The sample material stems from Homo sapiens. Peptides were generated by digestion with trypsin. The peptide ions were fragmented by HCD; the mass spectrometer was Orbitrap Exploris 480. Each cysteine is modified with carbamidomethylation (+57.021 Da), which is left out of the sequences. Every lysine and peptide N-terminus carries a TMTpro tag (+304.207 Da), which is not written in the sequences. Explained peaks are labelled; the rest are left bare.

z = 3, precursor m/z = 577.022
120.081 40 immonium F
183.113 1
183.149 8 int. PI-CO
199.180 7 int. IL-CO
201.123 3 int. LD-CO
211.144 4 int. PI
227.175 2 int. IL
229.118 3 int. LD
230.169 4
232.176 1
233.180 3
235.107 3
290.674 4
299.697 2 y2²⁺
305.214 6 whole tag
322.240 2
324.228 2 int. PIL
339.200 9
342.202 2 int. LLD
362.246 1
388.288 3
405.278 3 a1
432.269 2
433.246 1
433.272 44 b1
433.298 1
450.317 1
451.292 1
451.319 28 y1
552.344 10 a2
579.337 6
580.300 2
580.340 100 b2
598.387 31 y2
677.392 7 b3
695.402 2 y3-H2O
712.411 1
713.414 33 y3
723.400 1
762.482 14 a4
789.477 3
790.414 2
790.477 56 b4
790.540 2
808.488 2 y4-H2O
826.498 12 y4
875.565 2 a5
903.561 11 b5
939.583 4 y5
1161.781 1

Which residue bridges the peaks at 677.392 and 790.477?
Gap of 113.085 observed, consistent with residue mass 113.084 for leucine or isoleucine (L/I).

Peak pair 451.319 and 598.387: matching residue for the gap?
The interval measures 147.068 and matches phenylalanine (F), residue mass 147.068.

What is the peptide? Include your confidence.
1. QFPILLDFK 99%

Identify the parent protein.
Heparin cofactor 2 (SERPIND1, P05546), residues 229 to 237.

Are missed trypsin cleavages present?
Zero.

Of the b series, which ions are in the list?
b1, b2, b3, b4 and b5.